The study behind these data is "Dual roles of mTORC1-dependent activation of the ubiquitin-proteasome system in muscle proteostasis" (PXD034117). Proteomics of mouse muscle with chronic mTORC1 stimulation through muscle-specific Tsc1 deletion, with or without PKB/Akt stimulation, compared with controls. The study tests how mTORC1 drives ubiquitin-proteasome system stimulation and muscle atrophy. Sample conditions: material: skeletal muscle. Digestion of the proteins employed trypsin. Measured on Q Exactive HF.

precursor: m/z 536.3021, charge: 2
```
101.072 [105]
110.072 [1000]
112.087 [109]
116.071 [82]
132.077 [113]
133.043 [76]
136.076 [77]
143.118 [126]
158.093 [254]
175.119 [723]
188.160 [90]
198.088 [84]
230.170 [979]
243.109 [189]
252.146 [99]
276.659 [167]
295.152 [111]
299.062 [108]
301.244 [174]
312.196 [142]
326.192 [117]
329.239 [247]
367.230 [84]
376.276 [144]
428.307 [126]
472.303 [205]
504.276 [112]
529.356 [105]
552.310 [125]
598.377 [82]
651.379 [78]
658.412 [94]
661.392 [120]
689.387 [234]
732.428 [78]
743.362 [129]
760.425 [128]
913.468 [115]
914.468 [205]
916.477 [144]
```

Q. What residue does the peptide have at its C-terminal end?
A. R (arginine).

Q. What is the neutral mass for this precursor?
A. 1070.590 Da, found by subtracting 1.00728 from the m/z and multiplying the difference by 2.

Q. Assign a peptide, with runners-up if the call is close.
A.
#1 (+229.16)-VVTC(+57.02)AHR 0.99

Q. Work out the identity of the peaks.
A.
110.072: immonium H
112.087: immonium R-NH3
133.043: immonium C(cam)
158.093: y1-NH3
175.119: y1
230.170: intact tag
295.152: y2-NH3
301.244: a1
329.239: b1
428.307: b2
529.356: b3
661.392: a4
689.387: b4
732.428: a5
743.362: y6
760.425: b5

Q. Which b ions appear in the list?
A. b1, b2, b3, b4 and b5.

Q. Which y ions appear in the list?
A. y1 and y6.

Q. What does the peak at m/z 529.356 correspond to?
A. Ion: b3. m/z: 529.356. Corresponds to the first 3 residues (VVT), charge 1+.

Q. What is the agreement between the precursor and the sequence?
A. The calculated m/z comes out at 536.3002, for an error of +3.6 ppm.